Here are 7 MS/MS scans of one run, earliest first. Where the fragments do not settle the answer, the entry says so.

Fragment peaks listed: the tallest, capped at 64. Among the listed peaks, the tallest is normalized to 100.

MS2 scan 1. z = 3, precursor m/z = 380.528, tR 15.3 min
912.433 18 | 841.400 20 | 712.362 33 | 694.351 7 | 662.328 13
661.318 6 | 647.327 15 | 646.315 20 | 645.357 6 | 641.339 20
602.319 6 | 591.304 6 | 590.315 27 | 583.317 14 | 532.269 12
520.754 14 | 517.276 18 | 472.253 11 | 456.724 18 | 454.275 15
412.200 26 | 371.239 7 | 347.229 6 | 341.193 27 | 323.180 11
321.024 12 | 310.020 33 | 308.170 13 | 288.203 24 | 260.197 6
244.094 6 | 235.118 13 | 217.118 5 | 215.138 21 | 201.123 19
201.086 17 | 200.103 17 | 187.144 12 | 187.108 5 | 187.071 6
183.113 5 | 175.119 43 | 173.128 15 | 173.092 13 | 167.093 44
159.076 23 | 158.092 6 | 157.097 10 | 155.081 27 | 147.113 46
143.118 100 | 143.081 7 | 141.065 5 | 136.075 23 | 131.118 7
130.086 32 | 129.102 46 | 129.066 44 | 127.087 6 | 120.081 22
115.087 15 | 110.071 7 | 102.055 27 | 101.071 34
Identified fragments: 102.06 -> imm. E, 110.07 -> imm. H, 129.10 -> a2, 130.09 -> y1-NH3, 147.11 -> y1, 157.10 -> b2, 200.10 -> int GAA, 323.18 -> y2-H2O, 341.19 -> y2, 412.20 -> y6-H2O++, 454.28 -> y3, 456.72 -> y7++, 520.75 -> y9++, 583.32 -> y4, 694.35 -> y5-H2O, 712.36 -> y5, 841.40 -> y6, 912.43 -> y7
Top hit: VGAAEEELH[Carbamidomethyl]K [0.90]
Order not shown by the fragments: none

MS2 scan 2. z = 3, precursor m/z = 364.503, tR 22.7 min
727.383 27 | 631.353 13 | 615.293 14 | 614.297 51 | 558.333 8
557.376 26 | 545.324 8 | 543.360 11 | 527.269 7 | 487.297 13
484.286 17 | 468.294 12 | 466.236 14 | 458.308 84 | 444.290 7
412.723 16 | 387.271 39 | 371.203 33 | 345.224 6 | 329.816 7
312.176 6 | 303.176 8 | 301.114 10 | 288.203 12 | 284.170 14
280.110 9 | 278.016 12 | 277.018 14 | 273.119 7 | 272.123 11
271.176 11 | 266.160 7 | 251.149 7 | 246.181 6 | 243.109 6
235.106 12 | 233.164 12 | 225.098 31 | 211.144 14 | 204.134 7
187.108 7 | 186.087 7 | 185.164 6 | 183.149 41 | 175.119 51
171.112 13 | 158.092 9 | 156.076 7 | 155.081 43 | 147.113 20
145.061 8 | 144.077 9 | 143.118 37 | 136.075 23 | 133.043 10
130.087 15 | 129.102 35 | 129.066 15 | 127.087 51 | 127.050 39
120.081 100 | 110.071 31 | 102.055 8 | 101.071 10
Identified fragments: 102.06 -> imm. E, 110.07 -> imm. H, 120.08 -> imm. F, 129.10 -> y1-H2O, 130.09 -> y1-NH3, 133.04 -> imm. C(cam), 144.08 -> a1, 147.11 -> y1, 266.16 -> y2-H2O, 273.12 -> a2, 284.17 -> y2, 301.11 -> b2, 371.20 -> y3, 484.29 -> y4, 631.35 -> y5
Top hit: [Carbamidomethyl]-NEC[Carbamidomethyl]FLSHK [0.65]; NE[Carbamidomethyl]C[Carbamidomethyl]FLSHK [0.05]

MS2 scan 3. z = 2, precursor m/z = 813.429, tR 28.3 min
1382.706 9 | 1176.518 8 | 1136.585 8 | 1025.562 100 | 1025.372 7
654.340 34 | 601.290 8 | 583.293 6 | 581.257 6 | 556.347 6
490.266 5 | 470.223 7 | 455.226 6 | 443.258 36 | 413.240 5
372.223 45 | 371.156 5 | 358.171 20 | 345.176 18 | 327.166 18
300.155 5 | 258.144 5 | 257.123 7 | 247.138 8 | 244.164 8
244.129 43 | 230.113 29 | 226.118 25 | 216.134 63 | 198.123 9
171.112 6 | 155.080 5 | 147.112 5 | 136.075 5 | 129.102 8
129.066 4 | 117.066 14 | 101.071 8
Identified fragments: 101.07 -> imm. Q, 117.07 -> a1, 129.10 -> y1-H2O, 147.11 -> y1, 155.08 -> int PG, 216.13 -> a2, 226.12 -> b2-H2O, 230.11 -> int TQ, 244.13 -> b2, 257.12 -> int QQ, 258.14 -> y2-NH3, 327.17 -> b3-H2O, 345.18 -> b3, 358.17 -> int TQQ, 371.16 -> int PGSE, 372.22 -> y3, 413.24 -> int EVIA, 443.26 -> y4, 455.23 -> b4-H2O, 470.22 -> int PGSEV, 556.35 -> y5, 601.29 -> b5, 1025.56 -> y10, 1136.59 -> y11-NH3, 1382.71 -> y13
Top hit: [Carbamidomethyl]-SVTQQPGSEVIAPQK [0.70]

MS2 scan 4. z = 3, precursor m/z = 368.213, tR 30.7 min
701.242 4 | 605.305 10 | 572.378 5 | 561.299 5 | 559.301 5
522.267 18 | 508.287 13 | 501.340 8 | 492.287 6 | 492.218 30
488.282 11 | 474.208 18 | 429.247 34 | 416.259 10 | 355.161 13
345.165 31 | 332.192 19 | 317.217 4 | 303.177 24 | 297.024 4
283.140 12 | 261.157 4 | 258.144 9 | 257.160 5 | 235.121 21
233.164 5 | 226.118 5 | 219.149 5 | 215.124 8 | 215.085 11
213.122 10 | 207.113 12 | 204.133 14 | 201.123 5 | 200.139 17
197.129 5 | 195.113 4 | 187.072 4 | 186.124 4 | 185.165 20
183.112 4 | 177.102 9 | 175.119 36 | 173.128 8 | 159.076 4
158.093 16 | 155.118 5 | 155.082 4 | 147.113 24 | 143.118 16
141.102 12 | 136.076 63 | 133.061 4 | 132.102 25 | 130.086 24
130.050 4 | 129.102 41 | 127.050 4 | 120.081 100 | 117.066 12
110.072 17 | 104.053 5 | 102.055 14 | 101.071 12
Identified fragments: 101.07 -> imm. Q, 102.06 -> imm. E, 120.08 -> imm. F, 129.10 -> y1-H2O, 130.09 -> y1-NH3, 147.11 -> y1, 158.09 -> b2-H2O++, 186.12 -> b1, 215.12 -> y4++, 257.16 -> y2-H2O, 258.14 -> y2-NH3, 283.14 -> int PGQ, 332.19 -> y3, 429.25 -> y4, 561.30 -> b4
Top hit: [Carbamidomethyl]-KFVEIPGQK [0.35]; K[Carbamidomethyl]FVEIPGQK [0.25]; KFVE[Carbamidomethyl]IPGQK [0.20]

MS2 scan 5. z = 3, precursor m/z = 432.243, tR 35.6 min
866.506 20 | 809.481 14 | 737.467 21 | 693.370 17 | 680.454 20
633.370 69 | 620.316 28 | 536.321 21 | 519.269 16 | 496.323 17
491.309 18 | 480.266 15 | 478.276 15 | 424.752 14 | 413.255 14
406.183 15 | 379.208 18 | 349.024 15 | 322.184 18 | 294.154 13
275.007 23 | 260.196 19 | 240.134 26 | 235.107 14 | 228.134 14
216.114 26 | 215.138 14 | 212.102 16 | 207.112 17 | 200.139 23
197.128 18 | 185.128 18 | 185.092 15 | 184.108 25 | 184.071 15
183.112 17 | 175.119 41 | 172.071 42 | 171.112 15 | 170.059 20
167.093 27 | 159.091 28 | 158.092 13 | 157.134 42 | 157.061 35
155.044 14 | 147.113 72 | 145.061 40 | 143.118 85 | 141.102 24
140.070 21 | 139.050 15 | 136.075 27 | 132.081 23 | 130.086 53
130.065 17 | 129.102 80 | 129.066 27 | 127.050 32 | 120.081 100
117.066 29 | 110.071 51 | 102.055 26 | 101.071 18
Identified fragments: none
Top hit: unassigned

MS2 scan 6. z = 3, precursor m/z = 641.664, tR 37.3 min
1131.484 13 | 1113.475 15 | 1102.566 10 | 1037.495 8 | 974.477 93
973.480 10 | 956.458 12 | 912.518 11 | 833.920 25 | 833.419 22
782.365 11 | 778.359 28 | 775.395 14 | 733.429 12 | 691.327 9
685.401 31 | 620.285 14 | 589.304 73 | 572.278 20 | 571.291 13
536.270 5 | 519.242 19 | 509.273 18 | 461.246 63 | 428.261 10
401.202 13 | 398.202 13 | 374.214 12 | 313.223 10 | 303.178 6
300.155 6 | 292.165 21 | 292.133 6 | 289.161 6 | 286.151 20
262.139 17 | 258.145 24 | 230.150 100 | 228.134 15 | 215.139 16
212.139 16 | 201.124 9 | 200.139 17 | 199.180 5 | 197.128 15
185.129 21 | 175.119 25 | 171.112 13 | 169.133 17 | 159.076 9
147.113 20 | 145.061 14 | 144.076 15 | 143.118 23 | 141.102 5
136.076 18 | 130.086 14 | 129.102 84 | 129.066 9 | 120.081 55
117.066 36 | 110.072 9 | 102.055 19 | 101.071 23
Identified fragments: 102.06 -> imm. E, 117.07 -> a1, 129.10 -> y1-H2O, 130.09 -> y1-NH3, 136.08 -> imm. Y, 145.06 -> b1, 147.11 -> y1, 230.15 -> a2, 258.15 -> b2, 262.14 -> y2, 300.16 -> int GIE, 398.20 -> b4-H2O, 401.20 -> int TGIE, 519.24 -> y5, 620.29 -> y6, 691.33 -> y7, 778.36 -> y8, 833.42 -> y16++, 833.92 -> y16++ isotope, 956.46 -> y10-H2O, 974.48 -> y10, 1102.57 -> y11
Top hit: [Carbamidomethyl]-SLTGIEYKPVSATGAEDK [0.85]
Order not shown by the fragments: T3-Y7, P9-V10, G14-E16

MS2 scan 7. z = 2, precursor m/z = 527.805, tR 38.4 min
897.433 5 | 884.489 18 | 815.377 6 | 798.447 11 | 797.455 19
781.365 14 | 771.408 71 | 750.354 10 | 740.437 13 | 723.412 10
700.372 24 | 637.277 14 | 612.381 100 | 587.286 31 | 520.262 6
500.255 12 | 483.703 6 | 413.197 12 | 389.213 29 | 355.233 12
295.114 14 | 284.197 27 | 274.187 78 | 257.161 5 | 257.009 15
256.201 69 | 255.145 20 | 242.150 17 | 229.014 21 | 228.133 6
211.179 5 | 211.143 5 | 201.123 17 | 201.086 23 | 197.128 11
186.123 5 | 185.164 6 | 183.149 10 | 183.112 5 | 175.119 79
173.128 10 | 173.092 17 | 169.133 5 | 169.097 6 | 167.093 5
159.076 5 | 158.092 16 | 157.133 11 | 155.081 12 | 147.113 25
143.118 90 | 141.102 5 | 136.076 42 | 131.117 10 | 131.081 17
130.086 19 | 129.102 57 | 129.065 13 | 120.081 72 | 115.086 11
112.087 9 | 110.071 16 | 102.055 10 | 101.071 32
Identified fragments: 112.09 -> imm. R-NH3, 143.12 -> a1, 158.09 -> y1-NH3, 175.12 -> y1, 256.20 -> a2, 284.20 -> b2, 355.23 -> b3, 500.26 -> y6, 587.29 -> y7, 700.37 -> y8, 771.41 -> y9, 884.49 -> y10
Top hit: [Carbamidomethyl]-LLALSGPGGGR [0.85]
Order not shown by the fragments: G6-G10

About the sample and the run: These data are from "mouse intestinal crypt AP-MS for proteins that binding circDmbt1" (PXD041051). The specimen is from Mus musculus. This study looks for mouse intestinal crypt proteins that bind the circular RNA circDmbt1. Crypt protein extracts were pulled down with a biotin-labelled circDmbt1 probe or a control probe and analysed by mass spectrometry. Sample details: material: intestinal crypt protein extract; treatment: circDmbt1 RNA probe pull-down; extract: biotin RNA probe pull-down eluate. The peptides come from proteins digested with trypsin. Setup: Q Exactive, HCD.